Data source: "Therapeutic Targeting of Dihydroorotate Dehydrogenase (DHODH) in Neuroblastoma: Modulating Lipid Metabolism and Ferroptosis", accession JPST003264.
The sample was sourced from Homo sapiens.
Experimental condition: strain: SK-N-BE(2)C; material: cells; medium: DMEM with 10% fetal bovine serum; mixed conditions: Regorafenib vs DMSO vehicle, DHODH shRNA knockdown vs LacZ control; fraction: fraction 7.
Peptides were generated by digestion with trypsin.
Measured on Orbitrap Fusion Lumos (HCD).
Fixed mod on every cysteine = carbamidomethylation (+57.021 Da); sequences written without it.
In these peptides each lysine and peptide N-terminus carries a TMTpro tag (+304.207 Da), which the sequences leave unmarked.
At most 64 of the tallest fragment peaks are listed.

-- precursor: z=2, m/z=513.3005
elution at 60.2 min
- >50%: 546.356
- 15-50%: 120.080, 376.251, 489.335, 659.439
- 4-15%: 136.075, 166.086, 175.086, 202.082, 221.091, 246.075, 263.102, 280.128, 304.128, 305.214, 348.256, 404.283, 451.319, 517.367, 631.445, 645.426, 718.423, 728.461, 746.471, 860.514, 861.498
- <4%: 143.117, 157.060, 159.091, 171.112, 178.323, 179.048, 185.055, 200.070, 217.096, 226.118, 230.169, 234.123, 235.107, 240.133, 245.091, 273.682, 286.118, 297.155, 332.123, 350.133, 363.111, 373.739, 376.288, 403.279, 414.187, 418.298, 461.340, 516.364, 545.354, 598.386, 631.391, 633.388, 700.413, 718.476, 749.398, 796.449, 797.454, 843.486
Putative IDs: {"AIGISNF": "weak", "ALGLSNF": "weak"}
Ions assigned for the first candidate: b3 at 546.36 | imm F at 120.08 | b1 at 376.25 | b4 at 659.44 | b2 at 489.34 | a4 at 631.45 | b5-H2O at 728.46 | internal-SN at 202.08 | b5 at 746.47 | y1 at 166.09 | a1 at 348.26 | y2-NH3 at 263.10 | tag ion at 305.21 | y2 at 280.13 | b6 at 860.51 | y3-NH3 at 350.13 | a2 at 461.34 | internal-IG-CO at 143.12 | internal-IG at 171.11 | b6-NH3 at 843.49 | a5 at 718.48